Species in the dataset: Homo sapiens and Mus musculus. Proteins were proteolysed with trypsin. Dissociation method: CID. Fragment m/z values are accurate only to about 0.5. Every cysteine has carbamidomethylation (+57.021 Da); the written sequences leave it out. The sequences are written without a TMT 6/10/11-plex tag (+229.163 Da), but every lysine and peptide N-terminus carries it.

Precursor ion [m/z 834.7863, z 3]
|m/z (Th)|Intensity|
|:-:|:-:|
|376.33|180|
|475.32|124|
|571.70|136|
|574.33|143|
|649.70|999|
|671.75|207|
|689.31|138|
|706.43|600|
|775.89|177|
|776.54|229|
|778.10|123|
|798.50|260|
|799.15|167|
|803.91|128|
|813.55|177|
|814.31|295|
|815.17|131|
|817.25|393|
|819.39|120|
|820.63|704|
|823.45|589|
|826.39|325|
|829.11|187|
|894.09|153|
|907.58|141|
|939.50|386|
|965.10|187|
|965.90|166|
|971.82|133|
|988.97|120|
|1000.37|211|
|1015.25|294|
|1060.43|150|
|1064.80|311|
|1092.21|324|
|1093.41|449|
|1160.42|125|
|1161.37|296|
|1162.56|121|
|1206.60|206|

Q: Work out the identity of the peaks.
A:
376.33: y1 +K
475.32: y2 +V
574.33: y3 +V
689.31: y4 +D
820.63: y5 +M
776.54: b6
649.70: b11++
798.50: b14++ +IGQ
965.10: b17++ +SMD
907.58: y6 or b16++
829.11: precursor-H2O+++

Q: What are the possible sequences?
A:
  GTLGSMPSTVHIGQSMDVVK (confident, 99%)

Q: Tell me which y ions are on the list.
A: y1, y2, y3, y4 and y5.

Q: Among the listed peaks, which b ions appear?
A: b6, b11, b14 and b17.